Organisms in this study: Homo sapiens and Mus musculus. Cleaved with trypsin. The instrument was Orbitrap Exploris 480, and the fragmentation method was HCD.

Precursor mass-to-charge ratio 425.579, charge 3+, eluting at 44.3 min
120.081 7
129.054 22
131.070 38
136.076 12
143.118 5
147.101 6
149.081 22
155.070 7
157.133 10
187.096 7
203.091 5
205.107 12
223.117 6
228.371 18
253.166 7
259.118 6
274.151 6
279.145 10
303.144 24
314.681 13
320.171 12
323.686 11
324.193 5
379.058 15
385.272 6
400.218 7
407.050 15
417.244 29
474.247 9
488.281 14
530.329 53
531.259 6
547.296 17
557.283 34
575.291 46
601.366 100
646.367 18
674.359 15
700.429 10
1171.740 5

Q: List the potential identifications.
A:
1. YRPGTVALREI	high, 99%

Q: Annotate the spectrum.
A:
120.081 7 none
129.054 22 none
131.070 38 none
136.076 12 imm Y
143.118 5 none
147.101 6 none
149.081 22 none
155.070 7 none
157.133 10 none
187.096 7 none
203.091 5 none
205.107 12 none
223.117 6 none
228.371 18 none
253.166 7 none
259.118 6 none
274.151 6 none
279.145 10 b5-18(2+)
303.144 24 b2-17
314.681 13 none
320.171 12 b2
323.686 11 none
324.193 5 none
379.058 15 none
385.272 6 none
400.218 7 y3-17
407.050 15 none
417.244 29 y3
474.247 9 b4
488.281 14 none
530.329 53 y4
531.259 6 none
547.296 17 a5
557.283 34 b5-18
575.291 46 b5
601.366 100 y5
646.367 18 a6
674.359 15 b6
700.429 10 y6
1171.740 5 none

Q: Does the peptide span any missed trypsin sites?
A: Total missed: 1 (after R9).

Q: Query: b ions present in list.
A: b2, b4, b5 and b6.

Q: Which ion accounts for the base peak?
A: What appears at m/z 601.366 is y5, namely the last 5 residues (ALREI), charge 1+.

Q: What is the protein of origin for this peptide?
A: Histone H3.3 (H3-3A, P84243, Homo sapiens), residues 42 to 52 (not unique: other genes encoding it, 11).